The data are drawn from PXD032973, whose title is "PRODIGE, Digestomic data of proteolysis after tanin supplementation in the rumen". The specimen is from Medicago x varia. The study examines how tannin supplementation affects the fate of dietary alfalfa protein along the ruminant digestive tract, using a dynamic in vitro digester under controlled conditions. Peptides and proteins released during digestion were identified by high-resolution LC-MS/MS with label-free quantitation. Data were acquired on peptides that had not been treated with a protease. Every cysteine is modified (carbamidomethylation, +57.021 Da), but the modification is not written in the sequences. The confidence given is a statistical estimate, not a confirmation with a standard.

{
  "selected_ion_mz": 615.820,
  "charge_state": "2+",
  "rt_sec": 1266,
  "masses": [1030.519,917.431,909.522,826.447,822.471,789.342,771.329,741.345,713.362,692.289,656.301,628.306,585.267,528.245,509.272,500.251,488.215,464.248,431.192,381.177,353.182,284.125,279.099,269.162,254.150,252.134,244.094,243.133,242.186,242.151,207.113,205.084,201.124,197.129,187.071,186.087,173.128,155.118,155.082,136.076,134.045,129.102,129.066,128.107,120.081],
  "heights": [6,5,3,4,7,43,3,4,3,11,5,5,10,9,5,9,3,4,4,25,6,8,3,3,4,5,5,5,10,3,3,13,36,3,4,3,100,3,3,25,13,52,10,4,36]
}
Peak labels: 173.13 is a2 | 789.34 is y8 | 120.08 is imm. F | 201.12 is b2 | 381.18 is int. PPGE | 205.08 is y2 | 134.05 is y1 | 692.29 is y7 | 242.19 is int. LK | 129.07 is int. GA | 585.27 is int. PPGEFG | 528.25 is int. PPGEF | 284.13 is int. PGE | 822.47 is b8 | 1030.52 is y10 | 917.43 is y9 | 244.09 is y3-18 | 252.13 is int. PPG | 431.19 is int. PGEF | 187.07 is y2-18 | 155.08 is int. PG | 771.33 is y8-18 | 488.22 is int. PGEFG
Proposed peptide: TVLKPPGEFGAD, near certain, 99%
Elemental formula: C56H87N13O18
Theoretical neutral mass: 1229.6292 Da
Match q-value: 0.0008
Measured neutral mass: 1229.625 Da
Order taken from the database: T1-V2, P6-E8, F9-G10